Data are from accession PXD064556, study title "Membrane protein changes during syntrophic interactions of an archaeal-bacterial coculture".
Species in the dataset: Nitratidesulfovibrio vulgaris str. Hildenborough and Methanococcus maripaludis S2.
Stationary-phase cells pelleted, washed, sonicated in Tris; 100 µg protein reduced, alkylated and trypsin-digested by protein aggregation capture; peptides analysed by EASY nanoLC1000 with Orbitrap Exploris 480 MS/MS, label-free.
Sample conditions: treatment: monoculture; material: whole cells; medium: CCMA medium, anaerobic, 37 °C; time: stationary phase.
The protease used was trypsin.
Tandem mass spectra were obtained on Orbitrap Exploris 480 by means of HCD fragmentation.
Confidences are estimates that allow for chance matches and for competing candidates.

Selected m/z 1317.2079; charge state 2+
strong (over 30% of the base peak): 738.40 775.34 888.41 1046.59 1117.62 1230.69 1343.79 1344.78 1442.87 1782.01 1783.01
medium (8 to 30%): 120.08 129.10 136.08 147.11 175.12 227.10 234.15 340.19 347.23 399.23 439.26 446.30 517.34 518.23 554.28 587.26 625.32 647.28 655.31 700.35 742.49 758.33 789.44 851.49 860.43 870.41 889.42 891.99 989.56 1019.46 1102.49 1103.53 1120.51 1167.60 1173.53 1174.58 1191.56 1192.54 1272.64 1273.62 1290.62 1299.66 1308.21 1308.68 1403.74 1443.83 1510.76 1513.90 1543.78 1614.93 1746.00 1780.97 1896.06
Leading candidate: MGISEEQIMTAVLIAGSLSNAAVLSK
Confidence: very strong
Could also be: none in contention
Mods: none; Formula: C113H197N29O38S2; Calculated mass: 2632.3816 Da; Intensity explained: 57%; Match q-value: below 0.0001; Organism: Methanococcus maripaludis; Order not shown by the fragments: M1-E5, S17-L18, S19-A21
Identified fragments: 129.10 = y1-H2O, 147.11 = y1, 234.15 = y2, 347.23 = y3, 446.30 = y4, 517.34 = y5, 518.23 = b5, 647.28 = b6, 775.34 = b7, 789.44 = y8, 870.41 = b8-H2O, 888.41 = b8, 989.56 = y10, 1019.46 = b9, 1046.59 = y11, 1102.49 = b10-H2O, 1117.62 = y12, 1120.51 = b10, 1173.53 = b11-H2O, 1191.56 = b11, 1230.69 = y13, 1290.62 = b12, 1308.21 = p-H2O^2, 1308.68 = p-NH3^2, 1343.79 = y14, 1442.87 = y15, 1513.90 = y16, 1614.93 = y17, 1746.00 = y18